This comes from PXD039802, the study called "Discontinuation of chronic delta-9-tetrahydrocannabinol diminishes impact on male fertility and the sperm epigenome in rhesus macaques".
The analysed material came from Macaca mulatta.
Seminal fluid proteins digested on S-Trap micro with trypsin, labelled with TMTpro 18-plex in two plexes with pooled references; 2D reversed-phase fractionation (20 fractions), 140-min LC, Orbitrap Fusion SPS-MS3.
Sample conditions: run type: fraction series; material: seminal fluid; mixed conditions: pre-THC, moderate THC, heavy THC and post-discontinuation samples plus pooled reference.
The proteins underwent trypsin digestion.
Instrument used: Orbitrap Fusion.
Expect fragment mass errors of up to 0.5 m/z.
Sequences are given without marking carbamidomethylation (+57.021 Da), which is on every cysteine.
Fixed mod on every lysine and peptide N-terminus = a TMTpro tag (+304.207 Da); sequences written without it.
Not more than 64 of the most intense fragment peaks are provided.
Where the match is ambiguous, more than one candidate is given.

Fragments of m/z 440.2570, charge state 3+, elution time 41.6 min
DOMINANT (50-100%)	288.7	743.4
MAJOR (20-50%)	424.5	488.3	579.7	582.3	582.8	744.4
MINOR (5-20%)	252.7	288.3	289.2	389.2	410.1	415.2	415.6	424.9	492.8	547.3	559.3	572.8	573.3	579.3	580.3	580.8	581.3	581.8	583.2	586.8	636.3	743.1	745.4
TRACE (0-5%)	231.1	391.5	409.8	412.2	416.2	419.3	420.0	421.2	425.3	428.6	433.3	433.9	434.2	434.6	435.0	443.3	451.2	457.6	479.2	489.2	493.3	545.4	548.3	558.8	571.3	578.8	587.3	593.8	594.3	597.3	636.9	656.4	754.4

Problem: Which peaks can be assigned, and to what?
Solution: y4 = 547.3 | y6 = 743.4 | b2^2 = 288.7 | b6^2 = 492.8 | b7^2 = 572.8 | a1 = 433.3 | y6 iso1 = 744.4

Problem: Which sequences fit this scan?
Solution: RDPVLVCR
P(correct): 99%

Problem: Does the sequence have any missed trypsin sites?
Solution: It contains 1, located after R1.

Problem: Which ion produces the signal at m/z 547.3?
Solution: m/z: 547.3 | Ion: y4 | Description: the last 4 residues (LVCR), charge 1+

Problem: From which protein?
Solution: Protein-glutamine gamma-glutamyltransferase 4 (TGM4, A0A5F8AHV0), residues 207 to 214; number of other genes with the same peptide: 1.

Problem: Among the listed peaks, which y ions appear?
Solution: y4 and y6.